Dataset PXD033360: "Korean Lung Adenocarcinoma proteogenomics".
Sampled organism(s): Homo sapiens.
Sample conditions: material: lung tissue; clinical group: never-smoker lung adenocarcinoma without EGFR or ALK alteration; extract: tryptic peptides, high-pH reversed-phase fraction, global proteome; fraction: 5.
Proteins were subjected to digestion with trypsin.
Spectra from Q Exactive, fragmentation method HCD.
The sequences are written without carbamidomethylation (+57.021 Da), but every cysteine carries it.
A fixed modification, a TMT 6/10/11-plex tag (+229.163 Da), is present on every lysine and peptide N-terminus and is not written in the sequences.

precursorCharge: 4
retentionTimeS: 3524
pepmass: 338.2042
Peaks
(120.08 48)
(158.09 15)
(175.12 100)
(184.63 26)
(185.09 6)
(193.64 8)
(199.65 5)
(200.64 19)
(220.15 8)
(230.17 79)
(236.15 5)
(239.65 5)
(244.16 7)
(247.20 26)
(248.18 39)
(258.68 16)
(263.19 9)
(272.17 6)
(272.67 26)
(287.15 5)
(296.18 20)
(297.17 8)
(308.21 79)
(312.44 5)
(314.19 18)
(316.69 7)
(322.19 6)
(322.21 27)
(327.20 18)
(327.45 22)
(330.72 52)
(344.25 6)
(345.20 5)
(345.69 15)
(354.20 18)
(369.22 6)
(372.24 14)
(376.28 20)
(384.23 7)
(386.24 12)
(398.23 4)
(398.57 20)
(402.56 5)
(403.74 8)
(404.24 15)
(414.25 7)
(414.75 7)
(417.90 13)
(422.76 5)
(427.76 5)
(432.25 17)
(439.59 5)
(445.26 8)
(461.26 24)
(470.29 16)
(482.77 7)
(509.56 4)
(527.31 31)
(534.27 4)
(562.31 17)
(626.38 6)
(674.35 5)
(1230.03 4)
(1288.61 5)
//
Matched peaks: y1 = 175.12, y3++ = 239.65, y5++ = 354.20, y6++ = 403.74, y7++ = 432.25, y8++ = 482.77, b1++ = 193.64, b2++ = 244.16, b3++ = 272.67, b4++ = 322.21, b5++ = 386.24, y1-NH3 = 158.09, y2-NH3 = 314.19, y3-NH3 = 461.26, y4-NH3 = 562.31, y5-H2O++ = 345.20, y5-NH3++ = 345.69, b2-NH3 = 470.29, b3-NH3 = 527.31, b4-NH3 = 626.38, b6-H2O++ = 427.76, imm F = 120.08, intact tag = 230.17
Peptide candidates:
1. RTGVQTFRR	99%
Explained intensity: 48%; Cleavages seen: 7 of 8; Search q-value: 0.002; Source protein: Coatomer subunit alpha (COPA, P53621); Measured neutral mass: 1348.788 Da; Order not shown by the fragments: F7-R8